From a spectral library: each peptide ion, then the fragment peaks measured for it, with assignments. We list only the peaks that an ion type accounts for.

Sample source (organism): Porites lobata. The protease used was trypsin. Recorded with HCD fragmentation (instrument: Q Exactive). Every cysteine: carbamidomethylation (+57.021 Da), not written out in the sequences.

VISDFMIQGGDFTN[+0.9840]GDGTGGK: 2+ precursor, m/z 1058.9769
'147.11','4.6' y1+
'185.16','36.6' a2+
'201.12','3.7' internal-IS
'204.13','7.3' y2+
'213.16','28.6' b2+
'217.14','3.8' internal-MI-CO
'235.11','3.3' internal-DF-CO
'242.15','3.9' internal-IQ
'245.13','4.3' internal-MI
'251.12','4.8' internal-FM-CO
'261.16','21.1' y3+
'263.10','7.0' internal-DF
'279.12','12.5' internal-FM
'300.19','6.0' b3+
'316.15','8.1' internal-ISD
'332.12','2.9' internal-SDF-H2O
'350.13','44.5' internal-SDF
'362.20','8.1' y4+
'373.19','4.0' internal-MIQ
'392.20','6.3' internal-FMI
'394.14','9.6' internal-DFM
'397.21','6.2' b4-H2O+
'401.21','3.7' y5-H2O+
'415.22','16.5' b4+
'419.22','43.8' y5+
'463.22','8.3' internal-ISDF
'481.18','33.1' internal-SDFM
'507.23','5.6' internal-DFMI
'534.25','8.9' y6+
'534.29','10.6' a5+
'544.28','5.1' b5-H2O+
'562.29','19.8' b5+
'573.26','5.9' y7-H2O+
'591.27','86.3' y7+
'665.33','8.5' a6+
'675.32','13.2' b6-H2O+
'688.29','6.0' y8-H2O+
'693.33','41.2' b6+
'706.30','63.8' y8+
'778.42','3.2' a7+
'788.40','4.0' b7-H2O+
'789.34','3.6' y9-H2O+
'806.41','10.9' b7+
'807.35','25.1' y9+
'934.47','4.1' b8+
'936.41','4.0' y10-H2O+
'954.42','30.6' y10+
'1069.44','9.4' y11+
'1126.46','23.8' y12+
'1165.47','11.1' y13-H2O+
'1183.49','100.0' y13+
'1293.53','19.0' y14-H2O+
'1294.52','69.9' y14-NH3+
'1311.55','27.3' y14+
'1406.62','3.4' y15-H2O+
'1424.63','35.6' y15+
'1555.67','18.4' y16+
'1702.74','4.2' y17+
'1904.79','4.5' y19+
Confidence: very strong

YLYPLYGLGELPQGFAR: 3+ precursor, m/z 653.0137
'136.08','39.8' Y immonium
'143.12','3.4' internal-GL-CO
'158.09','1.2' y1-NH3+
'171.11','3.5' internal-GL
'175.12','11.1' y1+
'183.15','9.5' internal-PL-CO
'187.07','9.0' internal-GE
'198.12','1.4' internal-PQ-CO
'211.14','9.1' internal-PL
'215.14','3.2' internal-EL-CO
'221.09','1.3' internal-YG
'226.12','8.6' internal-PQ
'228.13','2.8' internal-GLG
'233.13','1.4' internal-YP-CO
'243.13','1.4' internal-EL
'246.16','2.9' y2+
'249.16','22.4' a2+
'261.12','4.2' internal-YP
'277.15','19.1' b2+
'300.15','4.2' internal-LGE
'329.67','7.8' y6-NH3++
'334.18','3.0' internal-LYG
'338.18','39.8' y6++
'357.18','1.5' internal-GLGE
'374.21','9.2' internal-LYP
'430.21','1.4' internal-PQGF
'431.23','4.1' internal-PLYG
'440.22','2.9' b3+
'450.25','19.8' y4+
'509.28','3.1' a4+
'537.27','4.6' b4+
'544.31','3.9' internal-PLYGL
'561.28','3.8' y5-NH3+
'578.30','11.5' y5+
'622.36','1.5' a5+
'650.36','5.6' b5+
'658.33','4.2' y6-NH3+
'675.36','100.0' y6+
'788.44','10.0' y7+
'813.42','3.1' b6+
'842.45','1.1' a7+
'870.44','7.6' b7+
'917.48','3.4' y8+
'974.50','15.0' y9+
'1040.55','1.6' b9+
'1144.61','4.5' y11+
'1169.59','2.8' b10+
'1307.67','3.3' y12+
Confidence: very strong

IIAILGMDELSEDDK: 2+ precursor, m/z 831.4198
'129.10','8.4' y1-H2O+
'130.09','6.8' y1-NH3+
'147.11','12.2' y1+
'157.13','13.8' internal-IA-CO
'185.13','13.7' internal-IA
'199.18','58.3' a2+
'201.12','8.7' internal-LS
'215.14','5.4' internal-EL-CO
'227.18','60.9' b2+
'243.13','6.9' internal-EL
'245.08','4.8' internal-DE
'262.14','7.6' y2+
'298.21','100.0' b3+
'302.15','30.9' internal-LGM
'355.23','5.6' internal-AILG
'377.17','4.8' y3+
'383.30','22.4' a4+
'411.30','32.4' b4+
'506.21','5.8' y4+
'593.24','15.8' y5+
'706.33','7.5' y6+
'835.37','8.6' y7+
'950.40','12.0' y8+
'1081.44','8.3' y9+
'1138.46','66.4' y10+
'1251.54','32.9' y11+
'1364.62','8.4' y12+
'1435.66','22.3' y13+
Confidence: very strong